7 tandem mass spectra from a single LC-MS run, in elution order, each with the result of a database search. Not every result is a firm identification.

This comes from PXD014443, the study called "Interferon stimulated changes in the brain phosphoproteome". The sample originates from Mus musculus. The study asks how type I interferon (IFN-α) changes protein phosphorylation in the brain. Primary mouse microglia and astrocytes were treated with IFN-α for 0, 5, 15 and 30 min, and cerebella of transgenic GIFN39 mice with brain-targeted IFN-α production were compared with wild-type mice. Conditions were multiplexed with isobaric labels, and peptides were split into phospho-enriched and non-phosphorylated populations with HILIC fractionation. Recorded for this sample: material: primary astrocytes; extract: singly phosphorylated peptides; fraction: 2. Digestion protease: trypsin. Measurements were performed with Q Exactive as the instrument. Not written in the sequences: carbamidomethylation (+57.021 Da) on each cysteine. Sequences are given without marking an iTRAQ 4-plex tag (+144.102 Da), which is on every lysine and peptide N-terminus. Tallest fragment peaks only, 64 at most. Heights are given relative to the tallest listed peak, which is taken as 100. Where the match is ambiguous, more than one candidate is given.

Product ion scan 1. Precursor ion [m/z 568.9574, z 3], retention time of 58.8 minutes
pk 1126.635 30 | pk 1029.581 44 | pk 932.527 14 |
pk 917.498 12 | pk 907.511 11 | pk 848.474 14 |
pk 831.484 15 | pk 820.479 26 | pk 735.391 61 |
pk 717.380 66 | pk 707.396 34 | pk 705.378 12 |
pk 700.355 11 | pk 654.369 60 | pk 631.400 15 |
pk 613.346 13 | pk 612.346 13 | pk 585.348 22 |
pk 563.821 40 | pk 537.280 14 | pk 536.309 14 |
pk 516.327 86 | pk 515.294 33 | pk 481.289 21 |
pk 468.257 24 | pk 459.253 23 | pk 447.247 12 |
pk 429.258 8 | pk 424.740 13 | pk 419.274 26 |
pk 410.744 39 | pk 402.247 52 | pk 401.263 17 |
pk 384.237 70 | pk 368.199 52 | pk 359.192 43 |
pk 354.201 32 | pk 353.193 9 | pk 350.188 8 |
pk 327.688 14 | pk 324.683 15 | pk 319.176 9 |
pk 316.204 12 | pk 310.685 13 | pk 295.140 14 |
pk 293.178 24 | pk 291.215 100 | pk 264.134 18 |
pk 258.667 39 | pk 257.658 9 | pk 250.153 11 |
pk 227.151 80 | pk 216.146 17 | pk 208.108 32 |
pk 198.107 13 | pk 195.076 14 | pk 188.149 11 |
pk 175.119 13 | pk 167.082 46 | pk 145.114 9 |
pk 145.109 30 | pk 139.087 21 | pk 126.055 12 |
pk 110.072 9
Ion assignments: 291.215 = y_1, 419.274 = y_2, 516.327 = y_3, 258.667 = y_3(2+), 324.683 = b_4(2+), 735.391 = b_5, 368.199 = b_5(2+), 848.474 = b_6, 424.740 = b_6(2+), 468.257 = b_7(2+), 401.263 = y_2-H2O, 402.247 = y_2-NH3, 250.153 = y_3-NH3(2+), 585.348 = y_4-H3PO4, 293.178 = y_4-H3PO4(2+), 447.247 = b_2-NH3, 717.380 = b_5-H2O, 359.192 = b_5-H2O(2+), 917.498 = b_7-H2O, 459.253 = b_7-H2O(2+), 707.396 = a_5, 820.479 = a_6, 145.109 = intact tag
Best match: RYPSSISSS(+79.97)PQK
Conf.: probable
Competing matches: nothing close
Precursor error: +1.0 ppm; Share of listed intensity explained: 47%

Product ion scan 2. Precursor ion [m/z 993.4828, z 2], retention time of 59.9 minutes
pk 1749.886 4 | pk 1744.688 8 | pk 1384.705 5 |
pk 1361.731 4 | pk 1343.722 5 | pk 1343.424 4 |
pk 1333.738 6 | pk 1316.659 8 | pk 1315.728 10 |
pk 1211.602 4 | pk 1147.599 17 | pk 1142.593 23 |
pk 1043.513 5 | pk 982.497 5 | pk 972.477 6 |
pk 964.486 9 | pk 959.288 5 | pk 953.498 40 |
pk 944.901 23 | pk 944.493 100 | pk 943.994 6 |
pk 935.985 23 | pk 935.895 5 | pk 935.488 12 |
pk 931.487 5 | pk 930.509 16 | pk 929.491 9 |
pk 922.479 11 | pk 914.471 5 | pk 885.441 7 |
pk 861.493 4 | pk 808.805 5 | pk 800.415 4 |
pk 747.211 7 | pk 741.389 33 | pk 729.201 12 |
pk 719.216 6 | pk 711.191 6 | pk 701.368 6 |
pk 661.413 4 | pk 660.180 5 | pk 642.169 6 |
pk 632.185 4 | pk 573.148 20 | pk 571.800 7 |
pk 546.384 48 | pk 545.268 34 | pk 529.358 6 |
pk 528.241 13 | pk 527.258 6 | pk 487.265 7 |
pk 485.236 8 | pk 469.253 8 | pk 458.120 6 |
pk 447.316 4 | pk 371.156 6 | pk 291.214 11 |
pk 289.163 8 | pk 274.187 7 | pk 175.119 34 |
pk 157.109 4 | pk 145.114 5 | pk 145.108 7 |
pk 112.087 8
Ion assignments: 175.119 = y_1, 545.268 = y_5, 741.389 = y_7, 885.441 = y_9, 982.497 = y_10, 289.163 = b_2, 487.265 = b_4, 157.109 = y_1-H2O, 527.258 = y_5-H2O, 528.241 = y_5-NH3, 964.486 = y_10-H2O, 701.368 = y_14-H3PO4(2+), 800.415 = y_16-H3PO4(2+), 469.253 = b_4-H2O, 1147.599 = b_11-H3PO4, 1343.722 = b_13-H3PO4, 944.493 = prec-H3PO4(2+), 371.156 = int(PGSE), 112.087 = imm(R-NH3), 145.108 = intact tag
Best match: GSPTPS(+79.97)PRPGSPVPGSER
Conf.: probable
Competing matches: nothing close
Precursor error: +1.1 ppm; Share of listed intensity explained: 43%; Species: Mus musculus

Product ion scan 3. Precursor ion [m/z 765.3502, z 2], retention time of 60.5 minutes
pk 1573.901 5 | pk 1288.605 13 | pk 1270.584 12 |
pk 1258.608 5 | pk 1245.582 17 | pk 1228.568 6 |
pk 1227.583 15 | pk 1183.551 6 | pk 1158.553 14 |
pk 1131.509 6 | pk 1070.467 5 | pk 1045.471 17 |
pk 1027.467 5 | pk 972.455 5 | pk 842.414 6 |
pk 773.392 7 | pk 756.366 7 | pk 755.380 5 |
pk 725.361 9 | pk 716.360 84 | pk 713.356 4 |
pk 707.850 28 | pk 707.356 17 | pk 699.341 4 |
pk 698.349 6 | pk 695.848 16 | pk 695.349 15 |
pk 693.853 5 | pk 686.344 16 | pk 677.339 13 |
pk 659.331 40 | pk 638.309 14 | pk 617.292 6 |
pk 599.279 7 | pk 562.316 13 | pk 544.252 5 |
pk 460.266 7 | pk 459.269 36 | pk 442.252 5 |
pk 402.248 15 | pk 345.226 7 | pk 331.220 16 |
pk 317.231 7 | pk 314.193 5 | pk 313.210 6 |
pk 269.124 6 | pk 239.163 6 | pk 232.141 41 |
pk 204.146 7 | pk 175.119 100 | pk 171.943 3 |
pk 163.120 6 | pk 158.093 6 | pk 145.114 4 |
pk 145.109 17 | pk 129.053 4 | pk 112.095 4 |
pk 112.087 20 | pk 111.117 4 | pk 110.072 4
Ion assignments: 175.119 = y_1, 331.220 = y_2, 460.266 = y_3, 773.392 = y_6, 232.141 = b_1, 345.226 = b_2, 402.248 = b_3, 459.269 = b_4, 158.093 = y_1-NH3, 313.210 = y_2-H2O, 314.193 = y_2-NH3, 442.252 = y_3-H2O, 755.380 = y_6-H2O, 756.366 = y_6-NH3, 842.414 = y_7-H3PO4, 544.252 = y_10-H3PO4(2+), 659.331 = b_6-H3PO4, 972.455 = b_9-H3PO4, 204.146 = a_1, 317.231 = a_2, 716.360 = prec-H3PO4(2+), 599.279 = int(PSEER), 112.087 = imm(R-NH3), 145.109 = intact tag
Best match: SLGGMS(+79.97)PSEERR
Conf.: probable
Competing matches: nothing close
Precursor error: +2.1 ppm; Share of listed intensity explained: 58%; Species: Mus musculus

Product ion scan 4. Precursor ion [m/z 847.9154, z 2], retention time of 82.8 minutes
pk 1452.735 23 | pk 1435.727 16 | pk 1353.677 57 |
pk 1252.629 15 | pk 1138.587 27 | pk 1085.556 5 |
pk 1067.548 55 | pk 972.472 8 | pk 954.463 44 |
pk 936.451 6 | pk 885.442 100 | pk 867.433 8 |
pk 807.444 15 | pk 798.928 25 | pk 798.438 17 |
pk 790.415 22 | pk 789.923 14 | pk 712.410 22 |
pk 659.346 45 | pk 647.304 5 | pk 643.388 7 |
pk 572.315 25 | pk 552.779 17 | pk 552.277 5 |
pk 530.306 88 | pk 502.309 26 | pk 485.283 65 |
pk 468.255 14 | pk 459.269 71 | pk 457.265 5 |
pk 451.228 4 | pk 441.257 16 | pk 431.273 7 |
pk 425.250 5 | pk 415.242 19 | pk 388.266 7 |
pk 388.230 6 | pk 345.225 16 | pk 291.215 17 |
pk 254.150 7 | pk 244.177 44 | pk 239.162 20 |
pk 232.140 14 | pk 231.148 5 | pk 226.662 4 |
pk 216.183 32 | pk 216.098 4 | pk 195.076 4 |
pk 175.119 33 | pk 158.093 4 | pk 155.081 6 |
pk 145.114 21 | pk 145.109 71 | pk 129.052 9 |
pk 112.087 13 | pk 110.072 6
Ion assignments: 175.119 = y_1, 232.140 = y_2, 388.230 = y_4, 485.283 = y_5, 572.315 = y_6, 659.346 = y_7, 885.442 = y_9, 244.177 = b_1, 345.225 = b_2, 459.269 = b_3, 530.306 = b_4, 643.388 = b_5, 158.093 = y_1-NH3, 468.255 = y_5-NH3, 867.433 = y_9-H2O, 954.463 = y_10-H3PO4, 1067.548 = y_11-H3PO4, 1138.587 = y_12-H3PO4, 1252.629 = y_13-H3PO4, 1353.677 = y_14-H3PO4, 441.257 = b_3-H2O, 712.410 = b_6-H3PO4, 216.183 = a_1, 431.273 = a_3, 502.309 = a_4, 798.928 = prec-H3PO4(2+), 155.081 = int(PG), 216.098 = int(TN), 254.150 = int(PGV), 112.087 = imm(R-NH3), 145.109 = intact tag
Best match: VTNAIS(+79.97)PESSPGVGR
Conf.: secure
Competing matches: nothing close
Precursor error: +0.3 ppm; Share of listed intensity explained: 78%; Species: Mus musculus

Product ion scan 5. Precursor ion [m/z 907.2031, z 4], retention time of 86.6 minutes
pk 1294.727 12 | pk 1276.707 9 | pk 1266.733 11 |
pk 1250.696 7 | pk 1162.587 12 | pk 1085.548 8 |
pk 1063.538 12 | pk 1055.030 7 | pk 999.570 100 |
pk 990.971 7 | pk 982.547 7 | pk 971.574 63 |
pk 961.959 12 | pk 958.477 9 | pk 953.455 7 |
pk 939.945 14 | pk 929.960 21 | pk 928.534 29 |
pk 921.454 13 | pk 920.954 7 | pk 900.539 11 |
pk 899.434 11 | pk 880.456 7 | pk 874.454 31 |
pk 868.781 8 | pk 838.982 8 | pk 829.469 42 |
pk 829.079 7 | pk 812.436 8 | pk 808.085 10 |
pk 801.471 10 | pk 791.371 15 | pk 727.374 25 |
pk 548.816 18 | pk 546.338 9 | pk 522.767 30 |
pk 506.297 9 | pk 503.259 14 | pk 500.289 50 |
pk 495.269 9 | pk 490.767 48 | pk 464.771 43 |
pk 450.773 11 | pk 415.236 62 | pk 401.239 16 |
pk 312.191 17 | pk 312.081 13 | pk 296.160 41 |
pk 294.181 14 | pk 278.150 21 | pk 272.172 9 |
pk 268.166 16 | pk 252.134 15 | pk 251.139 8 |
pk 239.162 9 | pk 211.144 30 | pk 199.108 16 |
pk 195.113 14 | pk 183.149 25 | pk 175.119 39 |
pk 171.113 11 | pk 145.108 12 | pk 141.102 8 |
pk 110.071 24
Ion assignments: 175.119 = y_1, 791.371 = y_7, 522.767 = y_9(2+), 829.469 = b_6, 415.236 = b_6(2+), 928.534 = b_7, 464.771 = b_7(2+), 999.570 = b_8, 500.289 = b_8(2+), 548.816 = b_9(2+), 1294.727 = b_11, 727.374 = y_7-CH4SO, 490.767 = y_9-CH4SO(2+), 961.959 = y_18-H3PO4(2+), 812.436 = b_6-NH3, 982.547 = b_8-NH3, 1276.707 = b_11-H2O, 801.471 = a_6, 900.539 = a_7, 971.574 = a_8, 1266.733 = a_11, 171.113 = int(VA), 183.149 = int(PL-CO), 195.113 = int(PP), 199.108 = int(PT), 211.144 = int(PL), 268.166 = int(VAP), 278.150 = int(PPT-H2O), 294.181 = int(TPL-H2O), 296.160 = int(PPT), 312.191 = int(TPL), 506.297 = int(PPTPL), 110.071 = imm(H), 145.108 = intact tag
Best match: LRGTQEVAPPTPLTPTSHTANTS(+79.97)PRPVSGM(+15.99)ER
Conf.: uncertain
Competing matches: LRGTQEVAPPTPLTPTS(+79.97)HTANTSPRPVSGM(+15.99)ER, outside chance; LRGTQEVAPPTPLTPT(+79.97)SHTANTSPRPVSGM(+15.99)ER, outside chance; LRGTQEVAPPTPLT(+79.97)PTSHTANTSPRPVSGM(+15.99)ER, outside chance
The peaks do not settle the modification site.

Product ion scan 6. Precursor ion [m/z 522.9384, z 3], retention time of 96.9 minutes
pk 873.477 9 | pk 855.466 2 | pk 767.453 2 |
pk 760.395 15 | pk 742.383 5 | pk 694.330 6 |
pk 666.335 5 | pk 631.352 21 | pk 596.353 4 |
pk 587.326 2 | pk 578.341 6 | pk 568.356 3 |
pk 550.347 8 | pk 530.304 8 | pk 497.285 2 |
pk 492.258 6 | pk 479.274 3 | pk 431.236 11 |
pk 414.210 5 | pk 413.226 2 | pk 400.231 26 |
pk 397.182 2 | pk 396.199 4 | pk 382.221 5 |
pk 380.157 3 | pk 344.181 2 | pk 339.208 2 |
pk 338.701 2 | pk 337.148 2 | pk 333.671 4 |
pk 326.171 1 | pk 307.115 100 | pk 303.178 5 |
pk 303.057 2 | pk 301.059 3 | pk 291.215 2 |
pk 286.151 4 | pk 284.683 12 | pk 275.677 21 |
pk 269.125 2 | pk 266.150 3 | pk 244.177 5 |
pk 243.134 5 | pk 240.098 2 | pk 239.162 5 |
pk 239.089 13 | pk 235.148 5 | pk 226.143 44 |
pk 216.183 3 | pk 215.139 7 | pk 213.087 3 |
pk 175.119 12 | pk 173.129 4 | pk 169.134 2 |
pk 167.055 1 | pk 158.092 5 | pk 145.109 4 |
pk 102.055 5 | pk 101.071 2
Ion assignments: 175.119 = y_1, 303.178 = y_2, 431.236 = y_3, 530.304 = y_4, 631.352 = y_5, 760.395 = y_6, 873.477 = y_7, 244.177 = b_1, 694.330 = b_5, 158.092 = y_1-NH3, 286.151 = y_2-NH3, 413.226 = y_3-H2O, 414.210 = y_3-NH3, 742.383 = y_6-H2O, 855.466 = y_7-H2O, 400.231 = b_3-H3PO4, 497.285 = b_4-H3PO4, 596.353 = b_5-H3PO4, 216.183 = a_1, 666.335 = a_5, 326.171 = int(LET-H2O), 344.181 = int(LET), 101.071 = imm(Q), 102.055 = imm(E), 145.109 = intact tag
Best match: VSS(+79.97)PVLETVQQR
Conf.: favoured
Competing matches: VS(+79.97)SPVLETVQQR, outside chance
The peaks do not settle the modification site.
Species: Mus musculus

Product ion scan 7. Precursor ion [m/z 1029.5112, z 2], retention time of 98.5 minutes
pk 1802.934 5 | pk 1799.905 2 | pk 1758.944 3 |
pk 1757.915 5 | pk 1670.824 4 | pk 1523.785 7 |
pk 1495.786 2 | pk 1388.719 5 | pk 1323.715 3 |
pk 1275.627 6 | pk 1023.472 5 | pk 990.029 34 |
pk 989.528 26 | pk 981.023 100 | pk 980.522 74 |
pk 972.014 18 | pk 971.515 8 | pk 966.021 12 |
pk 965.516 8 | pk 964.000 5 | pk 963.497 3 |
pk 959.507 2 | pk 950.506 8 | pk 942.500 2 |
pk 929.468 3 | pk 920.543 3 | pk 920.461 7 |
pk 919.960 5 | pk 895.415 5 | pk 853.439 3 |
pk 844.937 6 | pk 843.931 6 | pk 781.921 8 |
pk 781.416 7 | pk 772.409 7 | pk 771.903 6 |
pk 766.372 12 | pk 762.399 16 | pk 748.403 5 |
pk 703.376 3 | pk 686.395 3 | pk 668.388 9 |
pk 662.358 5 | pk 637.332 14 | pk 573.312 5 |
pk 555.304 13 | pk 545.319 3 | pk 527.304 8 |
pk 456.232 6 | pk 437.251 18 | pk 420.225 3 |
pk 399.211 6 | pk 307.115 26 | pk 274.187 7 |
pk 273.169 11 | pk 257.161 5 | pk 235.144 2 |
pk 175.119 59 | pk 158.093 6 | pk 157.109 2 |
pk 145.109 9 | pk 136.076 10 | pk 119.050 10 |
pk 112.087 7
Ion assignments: 175.119 = y_1, 274.187 = y_2, 437.251 = y_3, 637.332 = y_5, 895.415 = y_7, 1023.472 = y_8, 703.376 = y_11(2+), 781.416 = y_13(2+), 273.169 = b_1, 157.109 = y_1-H2O, 158.093 = y_1-NH3, 257.161 = y_2-NH3, 420.225 = y_3-NH3, 1388.719 = y_11-NH3, 772.409 = y_13-H2O(2+), 399.211 = b_3-H3PO4, 456.232 = b_4-H3PO4, 555.304 = b_5-H3PO4, 668.388 = b_6-H3PO4, 1275.627 = b_10-NH3, 1323.715 = b_11-H3PO4, 662.358 = b_11-H3PO4(2+), 1523.785 = b_13-H3PO4, 762.399 = b_13-H3PO4(2+), 843.931 = b_14-H3PO4(2+), 980.522 = prec-H3PO4(2+), 112.087 = imm(R-NH3), 136.076 = imm(Y), 145.109 = intact tag, 781.921 = y_13(2+)+i, 981.023 = prec-H3PO4(2+)+i
Best match: QGS(+79.97)GVILRQEEAEYVR
Conf.: secure
Competing matches: nothing close
Precursor error: +0.7 ppm; Share of listed intensity explained: 64%; Species: Mus musculus